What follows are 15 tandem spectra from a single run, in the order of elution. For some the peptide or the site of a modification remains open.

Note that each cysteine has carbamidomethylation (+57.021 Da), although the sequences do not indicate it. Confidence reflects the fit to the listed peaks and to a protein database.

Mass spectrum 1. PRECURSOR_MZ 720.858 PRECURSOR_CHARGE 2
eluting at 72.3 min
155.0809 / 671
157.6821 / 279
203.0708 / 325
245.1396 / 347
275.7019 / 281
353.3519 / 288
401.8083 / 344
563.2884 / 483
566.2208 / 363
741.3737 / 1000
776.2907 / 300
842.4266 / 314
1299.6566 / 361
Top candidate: GPVSGEATPPVGDEK with an M+1 precursor, about even, 60% or something unlisted, about even, 40%
Marked peaks:
155.0809 / 671 b2
157.6821 / 279 unassigned
203.0708 / 325 unassigned
245.1396 / 347 unassigned
275.7019 / 281 unassigned
353.3519 / 288 unassigned
401.8083 / 344 unassigned
563.2884 / 483 unassigned
566.2208 / 363 unassigned
741.3737 / 1000 y7
776.2907 / 300 unassigned
842.4266 / 314 y8
1299.6566 / 361 unassigned

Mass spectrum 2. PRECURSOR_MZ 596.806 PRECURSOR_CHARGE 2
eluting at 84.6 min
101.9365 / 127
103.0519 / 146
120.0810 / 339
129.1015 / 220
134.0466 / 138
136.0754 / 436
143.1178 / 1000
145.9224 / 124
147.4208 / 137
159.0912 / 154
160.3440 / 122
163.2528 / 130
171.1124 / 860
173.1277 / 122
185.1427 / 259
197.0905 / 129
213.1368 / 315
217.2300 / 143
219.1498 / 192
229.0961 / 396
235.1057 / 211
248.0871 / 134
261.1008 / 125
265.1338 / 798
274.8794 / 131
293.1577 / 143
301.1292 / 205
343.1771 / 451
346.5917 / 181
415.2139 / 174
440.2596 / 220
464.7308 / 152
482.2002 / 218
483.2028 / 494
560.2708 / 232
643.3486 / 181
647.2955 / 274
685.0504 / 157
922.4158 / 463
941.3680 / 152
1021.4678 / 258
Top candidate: GIVFQSPSNKD with an M+1 precursor, almost certain, 98%
Matched intensity: 30%
Taxon: Physcomitrium patens
Marked peaks:
101.9365 / 127 unassigned
103.0519 / 146 unassigned
120.0810 / 339 imm(F)
129.1015 / 220 unassigned
134.0466 / 138 y1
136.0754 / 436 unassigned
143.1178 / 1000 a2
145.9224 / 124 unassigned
147.4208 / 137 unassigned
159.0912 / 154 unassigned
160.3440 / 122 unassigned
163.2528 / 130 unassigned
171.1124 / 860 b2
173.1277 / 122 unassigned
185.1427 / 259 unassigned
197.0905 / 129 unassigned
213.1368 / 315 unassigned
217.2300 / 143 unassigned
219.1498 / 192 unassigned
229.0961 / 396 unassigned
235.1057 / 211 unassigned
248.0871 / 134 unassigned
261.1008 / 125 unassigned
265.1338 / 798 unassigned
274.8794 / 131 unassigned
293.1577 / 143 unassigned
301.1292 / 205 unassigned
343.1771 / 451 unassigned
346.5917 / 181 unassigned
415.2139 / 174 unassigned
440.2596 / 220 unassigned
464.7308 / 152 unassigned
482.2002 / 218 unassigned
483.2028 / 494 unassigned
560.2708 / 232 y5
643.3486 / 181 unassigned
647.2955 / 274 y6
685.0504 / 157 unassigned
922.4158 / 463 y8
941.3680 / 152 unassigned
1021.4678 / 258 unassigned

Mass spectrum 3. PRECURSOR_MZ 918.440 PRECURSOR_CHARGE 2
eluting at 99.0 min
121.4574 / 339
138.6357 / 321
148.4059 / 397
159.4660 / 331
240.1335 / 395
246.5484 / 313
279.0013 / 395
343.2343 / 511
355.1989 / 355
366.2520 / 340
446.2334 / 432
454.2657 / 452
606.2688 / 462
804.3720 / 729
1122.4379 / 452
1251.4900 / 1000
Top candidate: VTGITIEASCPTCGGGQK, about even, 60% or something unlisted, about even, 40%
Marked peaks:
121.4574 / 339 unassigned
138.6357 / 321 unassigned
148.4059 / 397 unassigned
159.4660 / 331 unassigned
240.1335 / 395 b3-H2O
246.5484 / 313 unassigned
279.0013 / 395 unassigned
343.2343 / 511 unassigned
355.1989 / 355 unassigned
366.2520 / 340 unassigned
446.2334 / 432 y5
454.2657 / 452 b5-H2O
606.2688 / 462 y6
804.3720 / 729 y8
1122.4379 / 452 unassigned
1251.4900 / 1000 y12

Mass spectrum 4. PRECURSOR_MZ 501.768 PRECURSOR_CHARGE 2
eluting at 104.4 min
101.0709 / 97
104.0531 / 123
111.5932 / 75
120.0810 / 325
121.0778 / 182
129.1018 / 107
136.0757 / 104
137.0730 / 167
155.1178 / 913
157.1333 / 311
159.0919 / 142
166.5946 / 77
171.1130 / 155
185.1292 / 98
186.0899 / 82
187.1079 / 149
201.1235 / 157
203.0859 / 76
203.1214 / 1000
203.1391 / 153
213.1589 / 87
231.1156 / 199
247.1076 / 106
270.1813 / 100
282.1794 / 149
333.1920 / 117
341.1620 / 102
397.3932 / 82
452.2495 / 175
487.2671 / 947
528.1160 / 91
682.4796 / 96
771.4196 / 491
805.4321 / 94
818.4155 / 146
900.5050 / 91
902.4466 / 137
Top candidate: VMANVPGWK with an M+1 precursor, almost certain, 98%
Matched intensity: 45%
Marked peaks:
101.0709 / 97 unassigned
104.0531 / 123 imm(M)
111.5932 / 75 unassigned
120.0810 / 325 unassigned
121.0778 / 182 unassigned
129.1018 / 107 y1-H2O
136.0757 / 104 unassigned
137.0730 / 167 unassigned
155.1178 / 913 unassigned
157.1333 / 311 unassigned
159.0919 / 142 imm(W)
166.5946 / 77 unassigned
171.1130 / 155 unassigned
185.1292 / 98 unassigned
186.0899 / 82 unassigned
187.1079 / 149 unassigned
201.1235 / 157 unassigned
203.0859 / 76 internal MA
203.1214 / 1000 a2
203.1391 / 153 unassigned
213.1589 / 87 unassigned
231.1156 / 199 b2
247.1076 / 106 unassigned
270.1813 / 100 unassigned
282.1794 / 149 unassigned
333.1920 / 117 y2
341.1620 / 102 internal PGW
397.3932 / 82 unassigned
452.2495 / 175 unassigned
487.2671 / 947 y4
528.1160 / 91 unassigned
682.4796 / 96 unassigned
771.4196 / 491 y7
805.4321 / 94 unassigned
818.4155 / 146 unassigned
900.5050 / 91 unassigned
902.4466 / 137 y8

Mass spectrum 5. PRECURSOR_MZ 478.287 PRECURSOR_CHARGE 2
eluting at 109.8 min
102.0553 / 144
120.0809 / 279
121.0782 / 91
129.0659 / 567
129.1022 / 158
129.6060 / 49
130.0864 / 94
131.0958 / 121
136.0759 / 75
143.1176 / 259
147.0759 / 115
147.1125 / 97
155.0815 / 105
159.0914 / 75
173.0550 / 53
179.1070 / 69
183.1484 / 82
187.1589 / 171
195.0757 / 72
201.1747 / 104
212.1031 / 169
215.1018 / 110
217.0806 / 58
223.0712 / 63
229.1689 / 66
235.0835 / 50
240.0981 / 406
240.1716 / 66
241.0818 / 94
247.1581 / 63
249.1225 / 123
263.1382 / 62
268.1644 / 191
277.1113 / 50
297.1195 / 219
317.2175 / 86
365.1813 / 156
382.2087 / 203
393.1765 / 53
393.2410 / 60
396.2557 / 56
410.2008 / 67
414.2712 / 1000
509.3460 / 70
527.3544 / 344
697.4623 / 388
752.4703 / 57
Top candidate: EQGILPGIK with an M+1 precursor, almost certain, 99%
Matched intensity: 48%
Taxon: Physcomitrium patens
Marked peaks:
102.0553 / 144 a1
120.0809 / 279 unassigned
121.0782 / 91 unassigned
129.0659 / 567 unassigned
129.1022 / 158 y1-H2O
129.6060 / 49 unassigned
130.0864 / 94 y1-NH3
131.0958 / 121 unassigned
136.0759 / 75 unassigned
143.1176 / 259 unassigned
147.0759 / 115 unassigned
147.1125 / 97 y1
155.0815 / 105 internal PG
159.0914 / 75 unassigned
173.0550 / 53 unassigned
179.1070 / 69 unassigned
183.1484 / 82 unassigned
187.1589 / 171 unassigned
195.0757 / 72 unassigned
201.1747 / 104 unassigned
212.1031 / 169 unassigned
215.1018 / 110 unassigned
217.0806 / 58 unassigned
223.0712 / 63 unassigned
229.1689 / 66 unassigned
235.0835 / 50 unassigned
240.0981 / 406 b2-H2O
240.1716 / 66 unassigned
241.0818 / 94 b2-NH3
247.1581 / 63 unassigned
249.1225 / 123 unassigned
263.1382 / 62 unassigned
268.1644 / 191 internal LPG
277.1113 / 50 unassigned
297.1195 / 219 b3-H2O
317.2175 / 86 y3
365.1813 / 156 unassigned
382.2087 / 203 unassigned
393.1765 / 53 unassigned
393.2410 / 60 unassigned
396.2557 / 56 unassigned
410.2008 / 67 b4-H2O
414.2712 / 1000 y4
509.3460 / 70 unassigned
527.3544 / 344 y5
697.4623 / 388 y7
752.4703 / 57 unassigned

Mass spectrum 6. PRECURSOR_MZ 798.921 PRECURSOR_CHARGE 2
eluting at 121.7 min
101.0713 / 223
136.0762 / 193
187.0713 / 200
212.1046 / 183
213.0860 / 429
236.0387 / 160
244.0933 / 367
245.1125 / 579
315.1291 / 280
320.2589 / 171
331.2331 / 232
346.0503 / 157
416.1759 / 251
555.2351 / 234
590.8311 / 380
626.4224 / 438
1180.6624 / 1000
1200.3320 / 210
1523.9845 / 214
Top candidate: ADQTPDVQDPVVLAK with an M+1 precursor, highly likely, 90%
Matched intensity: 64%
Marked peaks:
101.0713 / 223 imm(Q)
136.0762 / 193 unassigned
187.0713 / 200 b2
212.1046 / 183 unassigned
213.0860 / 429 internal PD
236.0387 / 160 unassigned
244.0933 / 367 internal DQ
245.1125 / 579 unassigned
315.1291 / 280 b3
320.2589 / 171 unassigned
331.2331 / 232 y3
346.0503 / 157 unassigned
416.1759 / 251 b4
555.2351 / 234 unassigned
590.8311 / 380 y11++
626.4224 / 438 y6
1180.6624 / 1000 y11
1200.3320 / 210 unassigned
1523.9845 / 214 unassigned

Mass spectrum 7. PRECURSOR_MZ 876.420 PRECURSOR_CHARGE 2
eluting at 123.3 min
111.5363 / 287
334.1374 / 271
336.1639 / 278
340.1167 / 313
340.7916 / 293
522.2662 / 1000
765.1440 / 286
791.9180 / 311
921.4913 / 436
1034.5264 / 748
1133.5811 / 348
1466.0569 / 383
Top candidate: SADTENVNGVELPSYR with an M+1 precursor, about even, 60% or something unlisted, about even, 40%
Marked peaks:
111.5363 / 287 unassigned
334.1374 / 271 unassigned
336.1639 / 278 unassigned
340.1167 / 313 unassigned
340.7916 / 293 unassigned
522.2662 / 1000 y4
765.1440 / 286 unassigned
791.9180 / 311 unassigned
921.4913 / 436 unassigned
1034.5264 / 748 y9
1133.5811 / 348 y10
1466.0569 / 383 unassigned

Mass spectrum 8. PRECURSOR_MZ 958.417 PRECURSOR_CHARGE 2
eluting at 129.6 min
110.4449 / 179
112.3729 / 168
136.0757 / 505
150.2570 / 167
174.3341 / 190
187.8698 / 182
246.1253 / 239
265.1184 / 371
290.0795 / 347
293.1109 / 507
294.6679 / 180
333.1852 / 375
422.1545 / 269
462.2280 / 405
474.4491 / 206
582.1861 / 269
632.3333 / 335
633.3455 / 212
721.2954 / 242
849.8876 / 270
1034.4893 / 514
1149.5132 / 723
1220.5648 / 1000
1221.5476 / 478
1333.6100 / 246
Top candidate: YEECIADCELAVETGR with an M+1 precursor, almost certain, 99%
Matched intensity: 66%
Marked peaks:
110.4449 / 179 unassigned
112.3729 / 168 unassigned
136.0757 / 505 imm(Y)
150.2570 / 167 unassigned
174.3341 / 190 unassigned
187.8698 / 182 unassigned
246.1253 / 239 unassigned
265.1184 / 371 a2
290.0795 / 347 internal EC
293.1109 / 507 b2
294.6679 / 180 unassigned
333.1852 / 375 y3
422.1545 / 269 b3
462.2280 / 405 y4
474.4491 / 206 unassigned
582.1861 / 269 b4
632.3333 / 335 y6
633.3455 / 212 unassigned
721.2954 / 242 unassigned
849.8876 / 270 unassigned
1034.4893 / 514 y9
1149.5132 / 723 y10
1220.5648 / 1000 y11
1221.5476 / 478 unassigned
1333.6100 / 246 unassigned

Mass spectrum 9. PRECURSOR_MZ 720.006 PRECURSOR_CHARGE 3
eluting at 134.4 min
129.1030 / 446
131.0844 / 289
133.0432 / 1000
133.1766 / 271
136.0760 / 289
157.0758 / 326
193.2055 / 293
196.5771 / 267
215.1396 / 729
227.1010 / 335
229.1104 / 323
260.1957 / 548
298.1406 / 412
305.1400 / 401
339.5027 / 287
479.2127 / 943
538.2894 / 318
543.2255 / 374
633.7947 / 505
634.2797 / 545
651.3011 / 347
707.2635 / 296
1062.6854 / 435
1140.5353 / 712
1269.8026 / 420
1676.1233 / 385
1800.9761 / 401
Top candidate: LTPDGCIVCPSTESTYDLK with an M+2 precursor, about even, 60% or something unlisted, about even, 40%
Marked peaks:
129.1030 / 446 y1-H2O
131.0844 / 289 unassigned
133.0432 / 1000 imm(C(cam))
133.1766 / 271 unassigned
136.0760 / 289 imm(Y)
157.0758 / 326 unassigned
193.2055 / 293 unassigned
196.5771 / 267 unassigned
215.1396 / 729 b2
227.1010 / 335 unassigned
229.1104 / 323 unassigned
260.1957 / 548 y2
298.1406 / 412 unassigned
305.1400 / 401 unassigned
339.5027 / 287 unassigned
479.2127 / 943 unassigned
538.2894 / 318 y4
543.2255 / 374 internal PDGCI
633.7947 / 505 unassigned
634.2797 / 545 unassigned
651.3011 / 347 unassigned
707.2635 / 296 unassigned
1062.6854 / 435 unassigned
1140.5353 / 712 y10
1269.8026 / 420 unassigned
1676.1233 / 385 unassigned
1800.9761 / 401 unassigned

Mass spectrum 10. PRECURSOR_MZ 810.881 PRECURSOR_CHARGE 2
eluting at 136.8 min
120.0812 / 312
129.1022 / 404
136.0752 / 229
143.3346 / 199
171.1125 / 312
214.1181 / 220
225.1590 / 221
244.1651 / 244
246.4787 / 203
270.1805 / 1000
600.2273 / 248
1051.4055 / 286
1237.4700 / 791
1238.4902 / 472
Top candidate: IGVLGEDDDGEEFPK with an M+1 precursor, highly likely, 90%
Matched intensity: 44%
Taxon: Physcomitrium patens
Marked peaks:
120.0812 / 312 imm(F)
129.1022 / 404 y1-H2O
136.0752 / 229 unassigned
143.3346 / 199 unassigned
171.1125 / 312 b2
214.1181 / 220 unassigned
225.1590 / 221 unassigned
244.1651 / 244 y2
246.4787 / 203 unassigned
270.1805 / 1000 b3
600.2273 / 248 unassigned
1051.4055 / 286 unassigned
1237.4700 / 791 unassigned
1238.4902 / 472 unassigned

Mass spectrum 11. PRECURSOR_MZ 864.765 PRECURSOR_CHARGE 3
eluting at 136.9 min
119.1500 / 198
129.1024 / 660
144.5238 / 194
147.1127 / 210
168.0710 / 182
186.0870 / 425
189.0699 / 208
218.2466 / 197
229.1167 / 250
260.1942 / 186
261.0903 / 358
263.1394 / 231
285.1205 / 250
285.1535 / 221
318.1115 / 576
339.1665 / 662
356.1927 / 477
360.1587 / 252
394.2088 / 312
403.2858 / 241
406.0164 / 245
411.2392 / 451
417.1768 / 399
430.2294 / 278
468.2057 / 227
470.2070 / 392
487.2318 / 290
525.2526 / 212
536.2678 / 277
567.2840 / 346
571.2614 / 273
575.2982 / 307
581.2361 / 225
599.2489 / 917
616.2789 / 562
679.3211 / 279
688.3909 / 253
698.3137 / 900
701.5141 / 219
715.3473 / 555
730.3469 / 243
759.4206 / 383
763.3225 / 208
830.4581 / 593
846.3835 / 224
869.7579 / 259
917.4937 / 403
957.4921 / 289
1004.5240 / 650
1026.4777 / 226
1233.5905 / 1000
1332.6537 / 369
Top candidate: ATKEPETTVNSTVNDSSAAIEDALK with an M+1 precursor, almost certain, 99%
Matched intensity: 33%
Taxon: Physcomitrium patens
Marked peaks:
119.1500 / 198 unassigned
129.1024 / 660 y1-H2O
144.5238 / 194 unassigned
147.1127 / 210 y1
168.0710 / 182 unassigned
186.0870 / 425 unassigned
189.0699 / 208 unassigned
218.2466 / 197 unassigned
229.1167 / 250 unassigned
260.1942 / 186 y2
261.0903 / 358 unassigned
263.1394 / 231 unassigned
285.1205 / 250 unassigned
285.1535 / 221 unassigned
318.1115 / 576 unassigned
339.1665 / 662 unassigned
356.1927 / 477 unassigned
360.1587 / 252 unassigned
394.2088 / 312 unassigned
403.2858 / 241 unassigned
406.0164 / 245 unassigned
411.2392 / 451 unassigned
417.1768 / 399 unassigned
430.2294 / 278 b4
468.2057 / 227 unassigned
470.2070 / 392 unassigned
487.2318 / 290 unassigned
525.2526 / 212 unassigned
536.2678 / 277 b10++
567.2840 / 346 unassigned
571.2614 / 273 b11-NH3++
575.2982 / 307 y5
581.2361 / 225 unassigned
599.2489 / 917 unassigned
616.2789 / 562 unassigned
679.3211 / 279 unassigned
688.3909 / 253 y6
698.3137 / 900 unassigned
701.5141 / 219 unassigned
715.3473 / 555 unassigned
730.3469 / 243 unassigned
759.4206 / 383 y7
763.3225 / 208 unassigned
830.4581 / 593 y8
846.3835 / 224 unassigned
869.7579 / 259 unassigned
917.4937 / 403 y9
957.4921 / 289 b9
1004.5240 / 650 y10
1026.4777 / 226 unassigned
1233.5905 / 1000 y12
1332.6537 / 369 y13

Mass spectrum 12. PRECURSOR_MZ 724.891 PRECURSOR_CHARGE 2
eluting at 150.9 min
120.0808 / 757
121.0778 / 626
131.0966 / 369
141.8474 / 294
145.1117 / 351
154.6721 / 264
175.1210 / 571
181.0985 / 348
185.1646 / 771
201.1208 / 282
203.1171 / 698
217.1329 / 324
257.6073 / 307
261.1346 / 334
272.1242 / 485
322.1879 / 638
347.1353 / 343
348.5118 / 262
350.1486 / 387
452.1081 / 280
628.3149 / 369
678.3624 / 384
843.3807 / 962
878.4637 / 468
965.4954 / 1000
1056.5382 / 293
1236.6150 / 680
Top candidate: LVDGVSSIGAIDFR, highly likely, 90%
Matched intensity: 47%
Marked peaks:
120.0808 / 757 imm(F)
121.0778 / 626 unassigned
131.0966 / 369 unassigned
141.8474 / 294 unassigned
145.1117 / 351 unassigned
154.6721 / 264 unassigned
175.1210 / 571 y1
181.0985 / 348 unassigned
185.1646 / 771 a2
201.1208 / 282 internal SI
203.1171 / 698 unassigned
217.1329 / 324 unassigned
257.6073 / 307 unassigned
261.1346 / 334 unassigned
272.1242 / 485 internal VDG
322.1879 / 638 y2
347.1353 / 343 unassigned
348.5118 / 262 unassigned
350.1486 / 387 unassigned
452.1081 / 280 unassigned
628.3149 / 369 unassigned
678.3624 / 384 y6
843.3807 / 962 unassigned
878.4637 / 468 y8
965.4954 / 1000 y9
1056.5382 / 293 unassigned
1236.6150 / 680 y12

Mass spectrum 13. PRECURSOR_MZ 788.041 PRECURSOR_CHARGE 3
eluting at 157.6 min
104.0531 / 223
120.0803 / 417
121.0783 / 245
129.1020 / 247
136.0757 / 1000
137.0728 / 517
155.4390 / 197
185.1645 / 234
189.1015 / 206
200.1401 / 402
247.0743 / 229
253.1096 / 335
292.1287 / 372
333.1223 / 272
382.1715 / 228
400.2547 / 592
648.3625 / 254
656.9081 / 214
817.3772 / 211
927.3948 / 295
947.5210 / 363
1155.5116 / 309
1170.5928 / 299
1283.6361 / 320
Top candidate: NIGHFDNEIDMEGLETFPGVK, highly likely, 90%
Matched intensity: 39%
Marked peaks:
104.0531 / 223 imm(M)
120.0803 / 417 imm(F)
121.0783 / 245 unassigned
129.1020 / 247 y1-H2O
136.0757 / 1000 unassigned
137.0728 / 517 unassigned
155.4390 / 197 unassigned
185.1645 / 234 unassigned
189.1015 / 206 unassigned
200.1401 / 402 a2
247.0743 / 229 unassigned
253.1096 / 335 unassigned
292.1287 / 372 unassigned
333.1223 / 272 unassigned
382.1715 / 228 unassigned
400.2547 / 592 y4
648.3625 / 254 y6
656.9081 / 214 unassigned
817.3772 / 211 unassigned
927.3948 / 295 b8
947.5210 / 363 y9
1155.5116 / 309 b10
1170.5928 / 299 unassigned
1283.6361 / 320 unassigned

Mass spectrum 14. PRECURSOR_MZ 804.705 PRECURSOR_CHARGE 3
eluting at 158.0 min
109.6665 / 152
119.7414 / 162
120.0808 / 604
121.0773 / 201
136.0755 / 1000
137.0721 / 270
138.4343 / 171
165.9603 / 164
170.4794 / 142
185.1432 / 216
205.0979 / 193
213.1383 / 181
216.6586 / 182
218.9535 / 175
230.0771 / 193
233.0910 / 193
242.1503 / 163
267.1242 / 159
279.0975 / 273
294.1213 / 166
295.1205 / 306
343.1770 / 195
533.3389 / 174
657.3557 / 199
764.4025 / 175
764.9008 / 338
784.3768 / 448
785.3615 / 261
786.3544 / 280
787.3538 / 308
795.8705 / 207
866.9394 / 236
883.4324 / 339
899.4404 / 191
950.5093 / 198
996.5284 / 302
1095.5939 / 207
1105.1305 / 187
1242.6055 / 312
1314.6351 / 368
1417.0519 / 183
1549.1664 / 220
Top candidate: YDNDGDGFVDAFVIVHAGSGAER with an M+1 precursor, highly likely, 90%
Matched intensity: 38%
Taxon: Physcomitrium patens
Marked peaks:
109.6665 / 152 unassigned
119.7414 / 162 unassigned
120.0808 / 604 imm(F)
121.0773 / 201 unassigned
136.0755 / 1000 imm(Y)
137.0721 / 270 unassigned
138.4343 / 171 unassigned
165.9603 / 164 unassigned
170.4794 / 142 unassigned
185.1432 / 216 unassigned
205.0979 / 193 unassigned
213.1383 / 181 unassigned
216.6586 / 182 unassigned
218.9535 / 175 unassigned
230.0771 / 193 internal GDG
233.0910 / 193 unassigned
242.1503 / 163 unassigned
267.1242 / 159 unassigned
279.0975 / 273 b2
294.1213 / 166 unassigned
295.1205 / 306 unassigned
343.1770 / 195 unassigned
533.3389 / 174 unassigned
657.3557 / 199 y13++
764.4025 / 175 y15++
764.9008 / 338 y15++ iso1
784.3768 / 448 y8
785.3615 / 261 unassigned
786.3544 / 280 unassigned
787.3538 / 308 unassigned
795.8705 / 207 unassigned
866.9394 / 236 unassigned
883.4324 / 339 y9
899.4404 / 191 unassigned
950.5093 / 198 unassigned
996.5284 / 302 y10
1095.5939 / 207 y11
1105.1305 / 187 unassigned
1242.6055 / 312 unassigned
1314.6351 / 368 unassigned
1417.0519 / 183 unassigned
1549.1664 / 220 unassigned

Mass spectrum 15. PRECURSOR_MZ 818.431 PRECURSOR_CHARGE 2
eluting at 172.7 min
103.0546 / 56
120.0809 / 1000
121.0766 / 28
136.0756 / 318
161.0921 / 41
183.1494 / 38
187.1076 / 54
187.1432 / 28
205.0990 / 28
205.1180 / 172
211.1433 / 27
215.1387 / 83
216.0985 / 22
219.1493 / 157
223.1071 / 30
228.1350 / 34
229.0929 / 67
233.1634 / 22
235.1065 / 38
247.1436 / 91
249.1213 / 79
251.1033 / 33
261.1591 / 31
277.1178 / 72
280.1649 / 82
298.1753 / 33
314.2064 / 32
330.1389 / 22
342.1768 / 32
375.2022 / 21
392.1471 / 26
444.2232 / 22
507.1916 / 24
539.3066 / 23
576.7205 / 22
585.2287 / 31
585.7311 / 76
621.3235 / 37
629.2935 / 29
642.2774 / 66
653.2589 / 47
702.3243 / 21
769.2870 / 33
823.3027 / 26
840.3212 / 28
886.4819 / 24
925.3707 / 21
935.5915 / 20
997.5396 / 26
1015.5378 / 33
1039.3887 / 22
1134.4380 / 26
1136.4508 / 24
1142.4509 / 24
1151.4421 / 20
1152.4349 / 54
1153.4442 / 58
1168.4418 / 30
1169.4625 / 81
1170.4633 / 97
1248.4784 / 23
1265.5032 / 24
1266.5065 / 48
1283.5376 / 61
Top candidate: TLVTQLTEEPLSYAA, about even, 50% or something unlisted, about even, 50%
Marked peaks:
103.0546 / 56 unassigned
120.0809 / 1000 unassigned
121.0766 / 28 unassigned
136.0756 / 318 imm(Y)
161.0921 / 41 y2
183.1494 / 38 unassigned
187.1076 / 54 unassigned
187.1432 / 28 a2
205.0990 / 28 unassigned
205.1180 / 172 unassigned
211.1433 / 27 unassigned
215.1387 / 83 b2
216.0985 / 22 unassigned
219.1493 / 157 unassigned
223.1071 / 30 unassigned
228.1350 / 34 unassigned
229.0929 / 67 unassigned
233.1634 / 22 unassigned
235.1065 / 38 unassigned
247.1436 / 91 unassigned
249.1213 / 79 unassigned
251.1033 / 33 unassigned
261.1591 / 31 unassigned
277.1178 / 72 unassigned
280.1649 / 82 unassigned
298.1753 / 33 unassigned
314.2064 / 32 b3
330.1389 / 22 unassigned
342.1768 / 32 unassigned
375.2022 / 21 unassigned
392.1471 / 26 unassigned
444.2232 / 22 unassigned
507.1916 / 24 unassigned
539.3066 / 23 unassigned
576.7205 / 22 unassigned
585.2287 / 31 unassigned
585.7311 / 76 unassigned
621.3235 / 37 y6
629.2935 / 29 unassigned
642.2774 / 66 unassigned
653.2589 / 47 unassigned
702.3243 / 21 unassigned
769.2870 / 33 unassigned
823.3027 / 26 unassigned
840.3212 / 28 unassigned
886.4819 / 24 b8
925.3707 / 21 unassigned
935.5915 / 20 unassigned
997.5396 / 26 unassigned
1015.5378 / 33 b9
1039.3887 / 22 unassigned
1134.4380 / 26 unassigned
1136.4508 / 24 unassigned
1142.4509 / 24 unassigned
1151.4421 / 20 unassigned
1152.4349 / 54 unassigned
1153.4442 / 58 unassigned
1168.4418 / 30 unassigned
1169.4625 / 81 unassigned
1170.4633 / 97 unassigned
1248.4784 / 23 unassigned
1265.5032 / 24 unassigned
1266.5065 / 48 unassigned
1283.5376 / 61 unassigned

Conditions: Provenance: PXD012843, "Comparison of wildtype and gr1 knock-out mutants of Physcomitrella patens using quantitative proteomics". The biological source of the sample is Physcomitrium patens. Experimental condition: material: protonema; treatment: high light; time: 1 h; mixed genotypes: wild type background (plastid roGFP2 sensor line) and gr1 knockout. The proteins were cleaved with trypsin. Fragmentation by HCD; spectra measured on Q Exactive.